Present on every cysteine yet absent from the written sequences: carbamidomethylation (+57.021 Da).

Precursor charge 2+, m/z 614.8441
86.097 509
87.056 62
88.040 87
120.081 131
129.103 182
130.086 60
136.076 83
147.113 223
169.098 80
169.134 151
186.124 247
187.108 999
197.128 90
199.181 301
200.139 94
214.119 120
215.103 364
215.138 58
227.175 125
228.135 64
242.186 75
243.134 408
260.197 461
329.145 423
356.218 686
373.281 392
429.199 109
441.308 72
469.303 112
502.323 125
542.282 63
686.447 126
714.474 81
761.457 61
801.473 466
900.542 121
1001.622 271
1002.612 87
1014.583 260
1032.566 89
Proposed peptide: DVNVDALEILK
P(correct): 99%
Mods: none
Theoretical neutral mass: 1227.6711 Da
Error: +2.1 ppm
Bond coverage: 8 of 10
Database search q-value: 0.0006
Fragment matches: 86.097 [imm L/I] | 87.056 [imm N] | 88.040 [a1] | 129.103 [y1-18] | 130.086 [y1-17] | 147.113 [y1] | 186.124 [internal-VN-28] | 187.108 [a2] | 199.181 [internal-IL-28] | 214.119 [internal-VN] | 215.103 [b2] | 215.138 [internal-LE-28] | 227.175 [internal-IL] | 242.186 [y2-18] | 243.134 [internal-LE] | 260.197 [y2] | 329.145 [b3] | 356.218 [internal-LEI] | 373.281 [y3] | 429.199 [internal-DALE] | 469.303 [internal-LEIL] | 502.323 [y4] | 686.447 [y6] | 801.473 [y7] | 900.542 [y8] | 1014.583 [y9]

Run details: The sample was sourced from Psylliodes chrysocephalus. Recorded for this sample: material: whole body, adult females (pool of 4). The peptides result from digestion with trypsin. Fragmentation was carried out by HCD, with Q Exactive as the instrument.